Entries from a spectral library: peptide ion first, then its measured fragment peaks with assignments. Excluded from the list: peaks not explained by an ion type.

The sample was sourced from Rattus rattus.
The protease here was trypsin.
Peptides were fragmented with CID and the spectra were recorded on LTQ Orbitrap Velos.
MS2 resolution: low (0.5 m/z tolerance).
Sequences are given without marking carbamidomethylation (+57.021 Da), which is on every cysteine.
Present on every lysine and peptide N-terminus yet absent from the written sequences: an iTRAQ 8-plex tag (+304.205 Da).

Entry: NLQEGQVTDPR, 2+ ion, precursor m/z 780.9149
255.22 4 y2-NH3
272.19 53 y2
391.27 4 a1
419.38 4 b1
532.44 3 b2
587.33 2 y5
660.52 5 b3
1029.64 2 y9
1073.78 2 b7
1271.78 2 b9-H2O
1272.68 4 b9-NH3
1289.67 100 b9
1290.66 47 b9 iso1
Confidence in the match: 0.99

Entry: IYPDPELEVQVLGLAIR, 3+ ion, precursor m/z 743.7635
288.31 6 y2
359.61 17 y3
418.45 59 b1
472.44 5 y4
529.40 100 y5
581.69 12 b2
642.53 19 y6
650.59 5 a3
793.74 20 b4
869.72 26 y8
936.30 12 b14^2+
968.59 6 y9
971.62 23 b15^2+
1261.92 11 b8
Confidence in the match: 0.99

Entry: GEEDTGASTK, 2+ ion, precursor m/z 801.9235
362.33 5 b1
375.35 7 y5-H2O^2+
451.42 13 y1
452.33 5 y1 iso1
463.40 8 a2
491.29 27 b2
552.28 11 y2
620.32 18 b3
639.48 19 y3
710.48 7 y4
717.44 5 b4-H2O
735.47 100 b4
736.47 21 b4 iso1
767.67 8 y5
836.56 12 b5
837.41 6 b5 iso1
868.60 65 y6
869.66 19 y6 iso1
893.45 13 b6
964.64 37 b7
1051.60 8 b8
1112.64 13 y8
1134.72 5 b9-H2O
1241.75 9 y9
Confidence in the match: 0.99